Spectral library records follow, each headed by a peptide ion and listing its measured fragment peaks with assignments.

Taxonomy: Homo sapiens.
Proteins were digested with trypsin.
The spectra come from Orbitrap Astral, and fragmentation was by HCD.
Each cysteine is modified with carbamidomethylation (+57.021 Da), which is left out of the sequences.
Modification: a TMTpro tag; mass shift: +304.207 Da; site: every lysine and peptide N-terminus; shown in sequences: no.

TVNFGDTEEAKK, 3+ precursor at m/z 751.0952
MZ: 110.071 rel_int: 301
MZ: 175.120 rel_int: 267
MZ: 175.156 rel_int: 231
MZ: 179.176 rel_int: 220
MZ: 230.170 rel_int: 448
MZ: 233.179 rel_int: 408
MZ: 305.216 rel_int: 546 label: intact tag
MZ: 405.259 rel_int: 284
MZ: 406.261 rel_int: 999 label: b1
MZ: 451.320 rel_int: 569 label: y1
MZ: 477.834 rel_int: 279 label: y3++
MZ: 501.231 rel_int: 402
MZ: 505.333 rel_int: 363 label: b2
MZ: 619.370 rel_int: 466 label: b3
MZ: 657.672 rel_int: 260
MZ: 735.438 rel_int: 388
MZ: 742.408 rel_int: 264
MZ: 888.059 rel_int: 239
MZ: 899.439 rel_int: 325
MZ: 911.942 rel_int: 504
MZ: 919.709 rel_int: 221
MZ: 938.491 rel_int: 289 label: b6
MZ: 954.677 rel_int: 244 label: y3
MZ: 958.058 rel_int: 322
MZ: 965.027 rel_int: 226
MZ: 974.028 rel_int: 217
MZ: 978.116 rel_int: 259
MZ: 998.046 rel_int: 268
MZ: 1010.049 rel_int: 231
MZ: 1045.063 rel_int: 329
MZ: 1046.074 rel_int: 525
MZ: 1046.568 rel_int: 762
MZ: 1123.570 rel_int: 240
MZ: 1251.623 rel_int: 276
MZ: 1345.654 rel_int: 255
MZ: 1485.848 rel_int: 392 label: y8
MZ: 1659.830 rel_int: 288
MZ: 1768.911 rel_int: 234
MZ: 1873.475 rel_int: 224
MZ: 1929.988 rel_int: 321
Probability correct: 0.99